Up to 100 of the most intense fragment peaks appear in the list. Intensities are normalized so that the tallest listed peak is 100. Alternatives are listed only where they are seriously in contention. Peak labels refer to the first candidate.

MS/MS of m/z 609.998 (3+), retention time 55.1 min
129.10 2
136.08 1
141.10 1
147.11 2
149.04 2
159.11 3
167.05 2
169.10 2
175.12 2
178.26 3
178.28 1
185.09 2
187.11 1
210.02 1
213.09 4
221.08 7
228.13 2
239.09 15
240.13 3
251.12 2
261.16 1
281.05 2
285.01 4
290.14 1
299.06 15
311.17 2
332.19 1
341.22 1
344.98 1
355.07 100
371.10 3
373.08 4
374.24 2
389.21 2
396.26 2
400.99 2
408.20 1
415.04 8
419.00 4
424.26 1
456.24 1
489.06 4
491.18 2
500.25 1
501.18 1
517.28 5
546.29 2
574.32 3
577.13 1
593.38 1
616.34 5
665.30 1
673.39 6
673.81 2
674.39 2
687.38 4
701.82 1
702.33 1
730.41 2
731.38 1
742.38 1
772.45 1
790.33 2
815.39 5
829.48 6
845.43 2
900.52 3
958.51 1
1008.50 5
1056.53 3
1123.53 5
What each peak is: 147.11 is y1; 374.24 is y3; 574.32 is y5; 673.39 is y6; 772.45 is y7; 829.48 is y8; 900.52 is y9; 187.11 is b2; 815.39 is b8; 408.20 is b8++; 500.25 is b10++; 1056.53 is b11; 129.10 is y1-H2O; 169.10 is b2-H2O; 159.11 is a2
First choice: SVGKANEELAGVVAEVQK
ID confidence: 0.90
Mods: none; Molecular formula: C78H134N22O28; Monoisotopic mass: 1826.9738 Da; Intensity explained: 14%; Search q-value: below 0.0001; From protein: Arginase-1 (Arg1, Q61176); Location: 72-89; Organism: Mus musculus

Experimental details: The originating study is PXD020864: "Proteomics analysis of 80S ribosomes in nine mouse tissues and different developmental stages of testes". The sample material stems from Mus musculus. Sample conditions: material: liver; time: adult; extract: 80S ribosome (monosome) proteins. Proteins were subjected to digestion with trypsin. How were the spectra acquired? On Orbitrap Fusion Lumos, using HCD.